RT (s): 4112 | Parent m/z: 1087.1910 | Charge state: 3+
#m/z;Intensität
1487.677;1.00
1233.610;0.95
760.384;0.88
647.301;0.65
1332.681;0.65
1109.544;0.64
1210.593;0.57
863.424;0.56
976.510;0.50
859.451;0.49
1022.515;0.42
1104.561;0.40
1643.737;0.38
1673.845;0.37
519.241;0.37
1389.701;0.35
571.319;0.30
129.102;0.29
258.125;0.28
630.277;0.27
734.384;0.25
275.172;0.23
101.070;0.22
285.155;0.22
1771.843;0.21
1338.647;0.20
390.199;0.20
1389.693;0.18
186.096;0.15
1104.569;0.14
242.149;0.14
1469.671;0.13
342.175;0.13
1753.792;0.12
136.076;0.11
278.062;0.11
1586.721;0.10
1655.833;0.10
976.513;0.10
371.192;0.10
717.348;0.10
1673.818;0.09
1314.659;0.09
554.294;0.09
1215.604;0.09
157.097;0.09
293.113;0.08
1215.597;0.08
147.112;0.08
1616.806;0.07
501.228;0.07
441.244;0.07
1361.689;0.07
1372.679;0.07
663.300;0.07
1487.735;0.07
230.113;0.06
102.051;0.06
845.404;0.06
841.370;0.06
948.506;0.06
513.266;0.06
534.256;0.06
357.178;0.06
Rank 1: KTQNVYELQEVGVQGVC(+45.99)QTSYVIQEDQK
Posterior probability: 99%
PTMs: methylthio (MMTS) blocking on C17
Calculated monoisotopic mass: 3258.5537 Da
Error: -0.8 ppm
Share of listed intensity explained: 78%
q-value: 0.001
Protein: Vitellogenin (EOD39_12989, A0A662YPP2)
Protein positions: 142-169
Neutral mass: 3258.551 Da
Order not shown by the fragments: K1-V5, V13-Q14, V16-C17
Fragment ions: 101.07 -> immonium Q, 129.10 -> y1-H2O, 136.08 -> immonium Y, 147.11 -> y1, 157.10 -> int. VG, 230.11 -> int. TQ, 242.15 -> int. LQ, 275.17 -> y2, 278.06 -> int. C(+45.99)Q, 285.16 -> int. GVQ, 293.11 -> int. YE, 342.18 -> int. QNV, 357.18 -> int. QEV, 371.19 -> int. ELQ, 390.20 -> y3, 501.23 -> y4-H2O, 519.24 -> y4, 534.26 -> int. YELQ, 554.29 -> b5-NH3, 571.32 -> b5, 630.28 -> y5-NH3, 647.30 -> y5, 734.38 -> b6, 760.38 -> y6, 859.45 -> y7, 863.42 -> b7, 976.51 -> b8, 1022.52 -> y8, 1104.57 -> b9, 1109.54 -> y9, 1210.59 -> y10, 1215.60 -> b10-H2O, 1233.61 -> b10, 1314.66 -> b11-H2O, 1332.68 -> b11, 1338.65 -> y11, 1372.68 -> b12-NH3, 1389.70 -> b12, 1586.72 -> y13, 1643.74 -> y14, 1655.83 -> b15-H2O, 1673.85 -> b15, 1753.79 -> y15-H2O

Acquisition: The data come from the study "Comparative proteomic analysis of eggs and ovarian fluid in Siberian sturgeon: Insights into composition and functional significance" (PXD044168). Material from Acipenser baerii was analysed. The digest was prepared with trypsin. The mass spectrometer used for acquisition was Orbitrap Exploris 480.